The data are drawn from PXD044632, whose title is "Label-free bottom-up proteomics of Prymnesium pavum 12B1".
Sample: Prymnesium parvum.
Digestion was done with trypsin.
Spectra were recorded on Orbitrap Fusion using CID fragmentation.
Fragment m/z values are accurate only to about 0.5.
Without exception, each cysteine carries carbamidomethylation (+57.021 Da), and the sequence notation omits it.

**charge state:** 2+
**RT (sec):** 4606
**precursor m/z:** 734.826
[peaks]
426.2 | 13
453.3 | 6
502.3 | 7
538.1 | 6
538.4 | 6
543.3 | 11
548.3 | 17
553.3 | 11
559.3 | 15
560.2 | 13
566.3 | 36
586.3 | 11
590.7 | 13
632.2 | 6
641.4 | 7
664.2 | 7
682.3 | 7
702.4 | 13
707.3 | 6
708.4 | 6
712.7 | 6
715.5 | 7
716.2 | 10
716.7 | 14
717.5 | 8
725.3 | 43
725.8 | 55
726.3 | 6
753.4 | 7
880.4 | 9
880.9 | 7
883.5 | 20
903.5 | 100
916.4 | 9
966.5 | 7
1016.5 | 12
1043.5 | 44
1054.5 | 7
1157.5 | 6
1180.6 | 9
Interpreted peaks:
553.3 → y5
682.3 → y6 +E
883.5 → y8 +SN
1043.5 → y9 +C
1180.6 → y10 +H
590.7 → y10^2
426.2 → b3 +(fo)-LFH
586.3 → b4 +C
916.4 → b7 +SNE
1157.5 → b10-H2O
725.8 → parent-H2O^2
Best match: (fo)-LFHCSNETGTFK (high, 85%)
Mods: formylation on the N-terminus | Formula: C64H93N17O21S | Monoisotopic mass: 1467.6453 Da | Matched intensity: 33% | Protein match: HP domain-containing protein (AB1Y20_017897, A0AB34JQ23) | Location: 635-646 | Organism: Prymnesium parvum | Measured neutral mass: 1467.637 Da